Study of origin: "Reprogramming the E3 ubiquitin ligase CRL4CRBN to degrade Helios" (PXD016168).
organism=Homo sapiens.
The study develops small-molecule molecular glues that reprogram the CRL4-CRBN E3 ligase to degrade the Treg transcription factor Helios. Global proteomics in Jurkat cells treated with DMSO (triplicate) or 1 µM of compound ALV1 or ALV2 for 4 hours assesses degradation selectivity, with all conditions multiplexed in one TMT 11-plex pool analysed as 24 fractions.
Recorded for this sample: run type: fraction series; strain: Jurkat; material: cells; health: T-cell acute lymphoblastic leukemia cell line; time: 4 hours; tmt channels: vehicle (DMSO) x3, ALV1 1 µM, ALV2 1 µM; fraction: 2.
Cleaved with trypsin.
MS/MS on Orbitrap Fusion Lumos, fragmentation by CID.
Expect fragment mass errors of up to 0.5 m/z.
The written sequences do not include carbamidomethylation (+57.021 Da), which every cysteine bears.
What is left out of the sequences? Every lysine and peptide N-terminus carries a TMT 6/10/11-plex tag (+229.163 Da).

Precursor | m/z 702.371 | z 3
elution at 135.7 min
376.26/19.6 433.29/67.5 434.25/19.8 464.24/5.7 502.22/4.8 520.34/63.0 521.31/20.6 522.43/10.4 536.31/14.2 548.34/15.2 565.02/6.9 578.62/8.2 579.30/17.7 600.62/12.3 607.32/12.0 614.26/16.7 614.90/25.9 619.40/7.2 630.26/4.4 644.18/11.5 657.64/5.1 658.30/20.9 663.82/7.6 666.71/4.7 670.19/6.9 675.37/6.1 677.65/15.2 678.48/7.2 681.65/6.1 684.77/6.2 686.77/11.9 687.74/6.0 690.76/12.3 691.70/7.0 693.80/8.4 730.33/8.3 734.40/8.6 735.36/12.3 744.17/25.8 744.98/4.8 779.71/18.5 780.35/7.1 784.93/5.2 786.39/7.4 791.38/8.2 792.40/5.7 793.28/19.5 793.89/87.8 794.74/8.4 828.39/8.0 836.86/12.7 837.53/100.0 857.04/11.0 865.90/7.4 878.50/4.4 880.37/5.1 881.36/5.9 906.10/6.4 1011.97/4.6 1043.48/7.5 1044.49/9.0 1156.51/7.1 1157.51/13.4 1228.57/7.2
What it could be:
1. YAPS[Formyl]GFYIASGDVSGK | highly likely
Mods: formylation on S4; Formula: C91[13C]8H147N19[15N]2O29; Theoretical neutral mass: 2104.0883 Da; Explained intensity: 41%; Protein's organism: Homo sapiens; Neutral mass: 2104.091 Da
Fragment annotation: 376.26 -> y_1; 433.29 -> y_2; 434.25 -> y_2 M+1; 464.24 -> b_2; 502.22 -> y_3-H2O; 520.34 -> y_3; 521.31 -> y_3 M+1; 579.30 -> b_8^2; 614.26 -> b_9^2; 619.40 -> y_4; 658.30 -> b_4-H2O or b_10^2; 686.77 -> y_11^2 or b_11^2; 734.40 -> y_5; 744.17 -> b_12^2; 791.38 -> y_6; 793.28 -> b_13^2; 836.86 -> b_14^2; 857.04 -> y_15^2; 878.50 -> y_7; 880.37 -> b_6; 1043.48 -> b_7; 1156.51 -> b_8